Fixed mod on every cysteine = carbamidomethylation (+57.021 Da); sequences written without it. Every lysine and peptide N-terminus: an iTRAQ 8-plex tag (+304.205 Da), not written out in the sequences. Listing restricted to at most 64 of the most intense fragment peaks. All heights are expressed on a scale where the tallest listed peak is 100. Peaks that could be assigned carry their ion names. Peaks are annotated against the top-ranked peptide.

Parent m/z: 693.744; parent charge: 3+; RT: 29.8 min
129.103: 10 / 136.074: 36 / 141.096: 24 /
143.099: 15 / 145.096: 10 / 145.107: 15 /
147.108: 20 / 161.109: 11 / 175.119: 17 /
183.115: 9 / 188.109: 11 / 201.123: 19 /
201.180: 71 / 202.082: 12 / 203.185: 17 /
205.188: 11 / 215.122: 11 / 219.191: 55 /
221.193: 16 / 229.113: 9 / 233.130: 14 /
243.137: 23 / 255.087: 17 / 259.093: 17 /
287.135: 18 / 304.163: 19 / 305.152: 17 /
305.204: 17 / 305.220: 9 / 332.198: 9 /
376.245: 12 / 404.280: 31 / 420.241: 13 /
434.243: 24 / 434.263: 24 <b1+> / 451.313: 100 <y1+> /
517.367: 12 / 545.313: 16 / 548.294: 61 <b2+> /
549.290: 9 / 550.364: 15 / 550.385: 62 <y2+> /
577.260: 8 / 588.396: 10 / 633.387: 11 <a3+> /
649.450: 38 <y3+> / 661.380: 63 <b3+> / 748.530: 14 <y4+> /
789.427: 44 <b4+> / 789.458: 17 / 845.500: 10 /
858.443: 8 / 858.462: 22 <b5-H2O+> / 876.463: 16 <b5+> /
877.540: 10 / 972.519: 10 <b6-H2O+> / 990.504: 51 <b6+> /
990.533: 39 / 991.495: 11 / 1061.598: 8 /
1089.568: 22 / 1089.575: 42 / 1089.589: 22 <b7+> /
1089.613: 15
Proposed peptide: ENLQSNVLEVVVK (almost certain, 99%)
PTMs: only the fixed ones
Formula: C78[13C]14H159N23[15N]2O28
Precursor neutral mass: 2078.210 Da
Order not fixed by the main ion series: L8-E9

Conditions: The biological material was derived from Arachis hypogaea. Experimental condition: run type: fraction series; material: shell; extract: high-pH reversed-phase peptide fraction; itraq channels: mixed treatment conditions. Proteins were subjected to digestion with trypsin. The instrument was TripleTOF 5600.